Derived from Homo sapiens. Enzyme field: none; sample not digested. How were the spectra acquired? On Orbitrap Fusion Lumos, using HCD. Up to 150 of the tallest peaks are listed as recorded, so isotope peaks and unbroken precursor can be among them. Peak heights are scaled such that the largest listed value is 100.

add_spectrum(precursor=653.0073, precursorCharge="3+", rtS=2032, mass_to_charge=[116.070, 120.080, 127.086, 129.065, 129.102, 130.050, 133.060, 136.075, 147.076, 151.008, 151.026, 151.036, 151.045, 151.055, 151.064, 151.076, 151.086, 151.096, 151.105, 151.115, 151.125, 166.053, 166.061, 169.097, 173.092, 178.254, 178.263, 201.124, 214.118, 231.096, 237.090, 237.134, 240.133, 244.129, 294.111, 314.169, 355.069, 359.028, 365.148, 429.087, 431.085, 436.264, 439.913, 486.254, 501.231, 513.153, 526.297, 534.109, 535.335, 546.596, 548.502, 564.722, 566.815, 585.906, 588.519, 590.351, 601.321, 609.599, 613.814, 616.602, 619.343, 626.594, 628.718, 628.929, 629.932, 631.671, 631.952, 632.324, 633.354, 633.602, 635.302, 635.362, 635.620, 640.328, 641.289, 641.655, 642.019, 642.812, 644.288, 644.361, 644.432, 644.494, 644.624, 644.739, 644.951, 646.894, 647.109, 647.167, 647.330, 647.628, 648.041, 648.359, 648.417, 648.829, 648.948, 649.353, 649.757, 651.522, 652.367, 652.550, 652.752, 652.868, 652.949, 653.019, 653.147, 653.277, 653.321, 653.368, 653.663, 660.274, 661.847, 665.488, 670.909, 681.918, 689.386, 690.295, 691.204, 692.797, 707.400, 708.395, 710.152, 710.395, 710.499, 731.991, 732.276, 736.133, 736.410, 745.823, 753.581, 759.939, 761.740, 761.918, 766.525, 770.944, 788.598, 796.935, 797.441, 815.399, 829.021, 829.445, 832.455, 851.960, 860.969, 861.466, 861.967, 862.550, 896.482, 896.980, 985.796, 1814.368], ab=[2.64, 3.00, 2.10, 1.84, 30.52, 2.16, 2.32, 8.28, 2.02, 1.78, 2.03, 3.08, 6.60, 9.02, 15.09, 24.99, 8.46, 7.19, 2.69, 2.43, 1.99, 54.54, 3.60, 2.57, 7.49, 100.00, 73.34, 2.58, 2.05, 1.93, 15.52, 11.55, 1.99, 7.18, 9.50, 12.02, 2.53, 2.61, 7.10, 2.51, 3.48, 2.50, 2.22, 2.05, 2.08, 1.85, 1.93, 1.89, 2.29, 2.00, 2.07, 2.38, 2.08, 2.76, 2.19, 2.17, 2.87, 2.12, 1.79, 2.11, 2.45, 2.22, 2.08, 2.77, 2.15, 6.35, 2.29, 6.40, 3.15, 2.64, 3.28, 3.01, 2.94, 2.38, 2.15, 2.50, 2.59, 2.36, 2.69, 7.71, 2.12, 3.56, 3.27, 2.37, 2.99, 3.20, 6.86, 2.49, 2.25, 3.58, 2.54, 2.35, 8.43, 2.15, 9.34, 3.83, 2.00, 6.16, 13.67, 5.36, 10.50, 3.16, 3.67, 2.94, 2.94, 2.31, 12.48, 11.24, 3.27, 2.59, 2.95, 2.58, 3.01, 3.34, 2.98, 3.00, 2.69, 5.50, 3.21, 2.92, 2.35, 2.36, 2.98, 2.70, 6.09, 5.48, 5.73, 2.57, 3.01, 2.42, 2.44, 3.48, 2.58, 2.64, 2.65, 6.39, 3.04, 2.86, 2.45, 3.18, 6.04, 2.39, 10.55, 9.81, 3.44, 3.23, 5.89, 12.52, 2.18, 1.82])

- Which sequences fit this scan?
  1) VHKAVLTIDEKGTEAAGAM[Oxidation] [0.99]

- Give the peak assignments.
  y(1) (166.053), y(2) (237.090), b(18)++ isotope (896.980), b(2) (237.134), b(17)++ (860.969), b(17)++ isotope (861.466), y(3) (294.111), b(6) (648.417), y(2)-CH4SO (173.092), y(4) (365.148), b(15)++ (796.935), precursor-CH4SO+++ (631.671), b(16)++ (832.455), b(18)++ (896.482), b(17)++ 2nd isotope (861.967), b(8) (862.550), b(15)++ isotope (797.441), b(4) (436.264), b(17)-H2O++ (851.960), b(5) (535.335), precursor-NH3+++ (647.330), y(6)-CH4SO (501.231), int. IDEK (486.254)

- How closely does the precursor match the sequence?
  Against the calculated m/z of 653.0068, the error is +0.7 ppm.

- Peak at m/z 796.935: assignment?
  The ion b(15)++ gives the peak at m/z 796.935; it corresponds to the first 15 residues (VHKAVLTIDEKGTEA), charge 2+.

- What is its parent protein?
  Alpha-1-antitrypsin (SERPINA1, P01009), residues 357 to 375.

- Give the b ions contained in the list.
  b2, b4, b5, b6, b8, b15, b16, b17 and b18.